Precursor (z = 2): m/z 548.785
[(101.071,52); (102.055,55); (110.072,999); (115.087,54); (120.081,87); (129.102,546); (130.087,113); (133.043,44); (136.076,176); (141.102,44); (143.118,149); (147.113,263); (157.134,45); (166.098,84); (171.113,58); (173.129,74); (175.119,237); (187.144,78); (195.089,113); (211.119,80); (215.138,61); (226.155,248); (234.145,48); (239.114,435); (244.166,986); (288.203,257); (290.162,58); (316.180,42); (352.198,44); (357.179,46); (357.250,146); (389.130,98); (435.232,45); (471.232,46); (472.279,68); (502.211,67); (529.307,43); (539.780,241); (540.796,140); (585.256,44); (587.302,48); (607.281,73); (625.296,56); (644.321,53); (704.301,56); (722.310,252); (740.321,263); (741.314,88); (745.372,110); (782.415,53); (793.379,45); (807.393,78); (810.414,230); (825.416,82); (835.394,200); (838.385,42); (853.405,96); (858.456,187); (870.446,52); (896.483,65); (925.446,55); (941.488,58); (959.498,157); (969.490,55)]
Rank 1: HTLTGDDLPK
Estimated probability: 99%
Chemical formula: C47H77N13O17 | Cleavages seen: 9 of 9 | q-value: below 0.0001 | Measured neutral mass: 1095.555 Da | Order not fixed by the main ion series: none
Peaks accounted for: 110.072 [imm(H)] | 129.102 [y1-H2O] | 130.087 [y1-NH3] | 147.113 [y1] | 187.144 [internal-TL-CO] | 211.119 [a2] | 215.138 [internal-TL] | 226.155 [y2-H2O] | 239.114 [b2] | 244.166 [y2] | 352.198 [b3] | 357.250 [y3] | 389.130 [internal-TGDD] | 435.232 [b4-H2O] | 472.279 [y4] | 539.780 [precursor-H2O++] | 587.302 [y5] | 607.281 [b6-H2O] | 625.296 [b6] | 644.321 [y6] | 722.310 [b7-H2O] | 740.321 [b7] | 745.372 [y7] | 835.394 [b8-H2O] | 853.405 [b8] | 858.456 [y8] | 941.488 [y9-H2O] | 959.498 [y9]

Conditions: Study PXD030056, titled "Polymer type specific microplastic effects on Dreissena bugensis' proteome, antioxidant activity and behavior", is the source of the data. Material from Dreissena rostriformis bugensis was analysed. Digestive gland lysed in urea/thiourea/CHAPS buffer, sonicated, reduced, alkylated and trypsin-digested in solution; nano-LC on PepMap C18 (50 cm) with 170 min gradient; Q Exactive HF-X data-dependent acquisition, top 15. Sample details: material: digestive gland. Digestion enzyme: trypsin. Analysis was carried out on Q Exactive HF-X.